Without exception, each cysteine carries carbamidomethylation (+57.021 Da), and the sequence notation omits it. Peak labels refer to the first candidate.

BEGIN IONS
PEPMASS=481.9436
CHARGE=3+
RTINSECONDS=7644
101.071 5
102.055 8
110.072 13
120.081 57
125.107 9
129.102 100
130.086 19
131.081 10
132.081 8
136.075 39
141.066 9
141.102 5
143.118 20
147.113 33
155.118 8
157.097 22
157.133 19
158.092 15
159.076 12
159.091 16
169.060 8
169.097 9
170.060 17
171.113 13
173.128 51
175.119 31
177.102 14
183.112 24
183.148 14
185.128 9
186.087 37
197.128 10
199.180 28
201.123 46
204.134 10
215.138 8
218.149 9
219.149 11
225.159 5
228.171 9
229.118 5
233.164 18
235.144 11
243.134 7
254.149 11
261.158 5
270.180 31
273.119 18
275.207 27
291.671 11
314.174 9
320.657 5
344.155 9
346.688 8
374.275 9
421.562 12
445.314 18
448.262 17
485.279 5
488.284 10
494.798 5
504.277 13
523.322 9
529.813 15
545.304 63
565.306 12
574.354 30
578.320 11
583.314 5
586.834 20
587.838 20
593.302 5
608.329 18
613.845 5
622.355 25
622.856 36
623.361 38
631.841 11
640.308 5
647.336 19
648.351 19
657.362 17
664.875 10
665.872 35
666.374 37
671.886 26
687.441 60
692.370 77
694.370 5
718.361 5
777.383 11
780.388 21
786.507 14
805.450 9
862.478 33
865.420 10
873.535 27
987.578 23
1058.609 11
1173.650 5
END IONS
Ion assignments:
102.06,Imm-E
129.10,y1-H2O
130.09,y1-NH3
147.11,y1
173.13,a2
183.11,b2-H2O
201.12,b2
254.15,b3-H2O
273.12,SAN internal
275.21,y2
344.16,SANA internal
374.28,y3
445.31,y4
529.81,y10++
574.35,y5
578.32,y11-NH3++
586.83,y11++
613.85,y12-NH3++
622.36,y12++
622.86,y12++ isotope
623.36,y12++ 2nd isotope
640.31,b7-H2O
657.36,y13-NH3++
665.87,y13++
666.37,y13++ isotope
687.44,y6
786.51,y7
873.54,y8
987.58,y9
1058.61,y10
Possible sequences: {"LSANANSVLEAVKK": "secure"}
Elemental formula: C62H110N18O21
Share of listed intensity explained: 42%
Bond coverage: 13 of 13
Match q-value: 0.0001

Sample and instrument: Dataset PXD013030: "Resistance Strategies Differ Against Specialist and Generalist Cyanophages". The sample: organism: Synechococcus; treatment: cyanophage infection. The sample was digested using trypsin. MS/MS on Q Exactive, fragmentation by HCD.